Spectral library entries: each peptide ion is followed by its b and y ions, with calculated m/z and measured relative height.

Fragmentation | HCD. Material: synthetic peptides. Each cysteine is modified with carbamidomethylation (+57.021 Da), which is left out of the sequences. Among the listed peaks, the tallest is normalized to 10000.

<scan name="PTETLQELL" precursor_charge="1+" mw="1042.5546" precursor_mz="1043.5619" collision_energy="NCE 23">
<mz>328.150 429.198 502.287 542.282 615.371 670.341 716.419 799.383 845.461 912.467</mz>
<intensity>400 1000 800 1801 400 3701 400 7300 300 10000</intensity>
<annotation>"b_3" "b_4" "y_4" "b_5" "y_5" "b_6" "y_6" "b_7" "y_7" "b_8"</annotation>
</scan>

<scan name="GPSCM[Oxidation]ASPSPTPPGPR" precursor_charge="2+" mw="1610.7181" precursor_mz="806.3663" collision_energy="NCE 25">
<mz>402.144 426.246 523.299 549.180 620.217 685.813 707.249 721.399 729.329 777.856 808.431 891.333 905.484 992.516 1063.553 1089.434 1210.589 1457.651</mz>
<intensity>400 400 5498 900 1899 1500 3701 2300 300 400 700 900 10000 3799 2200 3501 1100 300</intensity>
<annotation>"b_4" "y_4" "y_5" "b_5" "b_6" "y_13²⁺" "b_7" "y_7" "y_14²⁺" "y_15²⁺" "y_8" "b_9" "y_9" "y_10" "y_11" "b_11" "y_12" "y_14"</annotation>
</scan>

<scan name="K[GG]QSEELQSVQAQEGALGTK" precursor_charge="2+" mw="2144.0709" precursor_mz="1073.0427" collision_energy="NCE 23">
<mz>305.182 371.204 418.266 458.236 546.325 587.278 675.367 716.321 803.426 829.405 874.463 957.464 999.990 1002.521 1044.496 1101.590 1143.564 1188.622 1271.623 1316.680 1342.660 1429.765 1470.718 1558.807 1599.761 1774.882</mz>
<intensity>3601 4299 2800 1500 2600 2200 2200 3201 2200 5601 5801 7202 1300 9600 3301 4199 7402 10000 2600 4900 1801 2900 1700 1500 1000 2200</intensity>
<annotation>"y_3" "b_2" "y_4" "b_3" "y_6" "b_4" "y_7" "b_5" "y_8" "b_6" "y_9" "b_7" "b_18²⁺" "y_10" "b_8" "y_11" "b_9" "y_12" "b_10" "y_13" "b_11" "y_14" "b_12" "y_15" "b_13" "y_17"</annotation>
</scan>

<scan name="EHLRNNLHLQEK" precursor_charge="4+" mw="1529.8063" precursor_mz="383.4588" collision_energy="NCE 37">
<mz>147.113 259.153 267.109 276.155 325.672 327.682 376.540 382.694 384.548 404.214 422.242 439.236 507.765 517.298 536.294 564.307 632.860 650.337 654.357 701.389 764.380 877.464</mz>
<intensity>10000 1666 4722 6113 278 1389 555 4167 555 3333 1111 1666 833 5557 833 833 278 1389 2222 1111 5557 3611</intensity>
<annotation>"y_1" "y_4²⁺" "b_2" "y_2" "b_5²⁺" "y_5²⁺" "b_9³⁺" "b_6²⁺" "y_9³⁺" "y_3" "y_10³⁺" "b_7²⁺" "b_8²⁺" "y_4" "b_4" "b_9²⁺" "y_10²⁺" "b_5" "y_5" "y_11²⁺" "b_6" "b_7"</annotation>
</scan>

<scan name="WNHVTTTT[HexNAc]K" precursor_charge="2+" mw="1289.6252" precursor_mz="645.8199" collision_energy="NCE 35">
<mz>147.113 438.188 451.240 537.257 638.305 739.352 840.400</mz>
<intensity>2800 10000 1000 6001 3201 1200 1300</intensity>
<annotation>"y_1" "b_3" "y_2" "b_4" "b_5" "b_6" "b_7"</annotation>
</scan>

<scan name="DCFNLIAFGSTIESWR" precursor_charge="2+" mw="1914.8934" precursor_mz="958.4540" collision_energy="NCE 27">
<mz>175.119 276.065 361.198 423.133 448.230 537.176 577.273 650.260 690.357 763.344 791.405 834.381 878.437 935.458 981.450 1082.526 1153.564 1266.648 1379.732 1493.775</mz>
<intensity>400 1200 300 500 700 1300 800 4399 500 900 500 500 800 4800 400 4600 10000 4500 900 800</intensity>
<annotation>"y_1" "b_2" "y_2" "b_3" "y_3" "b_4" "y_4" "b_5" "y_5" "b_6" "y_6" "b_7" "y_7" "y_8" "b_8" "y_9" "y_10" "y_11" "y_12" "y_13"</annotation>
</scan>

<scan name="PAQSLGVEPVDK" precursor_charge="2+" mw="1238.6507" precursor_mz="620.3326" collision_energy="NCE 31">
<mz>147.113 169.097 262.140 297.156 361.208 384.188 458.261 497.272 536.288 554.293 587.304 653.362 686.372 743.393 782.404 856.477 943.509 1071.568 1142.605</mz>
<intensity>3000 5098 3501 6802 300 2600 10000 1300 800 700 2300 800 900 8501 1300 2900 5698 2200 2600</intensity>
<annotation>"y_1" "b_2" "y_2" "b_3" "y_3" "b_4" "y_4" "b_5" "y_10²⁺" "b_6" "y_5" "b_7" "y_6" "y_7" "b_8" "y_8" "y_9" "y_10" "y_11"</annotation>
</scan>

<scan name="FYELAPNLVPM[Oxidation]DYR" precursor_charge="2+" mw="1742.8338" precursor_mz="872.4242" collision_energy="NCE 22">
<mz>311.139 338.182 440.182 553.266 560.776 596.295 624.303 697.297 717.358 796.366 909.450 948.483 1023.493 1047.551 1120.546 1191.583 1304.667 1433.709</mz>
<intensity>800 400 1500 1100 1100 1700 3000 4399 300 800 200 400 200 1500 10000 1500 500 200</intensity>
<annotation>"b_2" "y_2" "b_3" "b_4" "y_9²⁺" "y_10²⁺" "b_5" "y_5" "y_12²⁺" "y_6" "y_7" "b_8" "y_8" "b_9" "y_9" "y_10" "y_11" "y_12"</annotation>
</scan>

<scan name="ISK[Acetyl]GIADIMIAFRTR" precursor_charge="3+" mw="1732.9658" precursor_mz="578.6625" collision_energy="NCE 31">
<mz>175.119 201.123 428.250 504.295 561.808 579.336 597.327 650.373 653.869 682.379 767.432 810.948 894.498</mz>
<intensity>400 500 100 2000 400 100 2500 100 1400 10000 3601 6699 100</intensity>
<annotation>"y_1" "b_2" "b_4" "y_8²⁺" "y_9²⁺" "y_4" "y_10²⁺" "y_5" "y_11²⁺" "y_12²⁺" "y_13²⁺" "y_14²⁺" "y_7"</annotation>
</scan>

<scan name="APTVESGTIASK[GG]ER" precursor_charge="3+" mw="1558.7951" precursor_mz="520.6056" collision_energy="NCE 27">
<mz>169.097 175.119 270.145 273.653 304.162 317.169 352.688 369.213 409.230 488.265 498.256 531.781 546.299 596.302 633.331 642.309 645.836 696.360 704.369 743.357 744.886 817.453 856.441 918.500 975.522 1062.554 1191.596</mz>
<intensity>800 600 500 200 900 1600 2600 200 800 400 500 300 1801 1100 7998 600 500 1000 10000 3201 400 1200 1000 200 300 400 300</intensity>
<annotation>"b_2" "y_1" "b_3" "y_3²⁺" "y_2" "y_4²⁺" "y_5²⁺" "b_4" "y_6²⁺" "y_8²⁺" "b_5" "y_9²⁺" "y_3" "y_10²⁺" "y_4" "b_7" "y_11²⁺" "y_12²⁺" "y_5" "b_8" "y_13²⁺" "y_6" "b_9" "y_7" "y_8" "y_9" "y_10"</annotation>
</scan>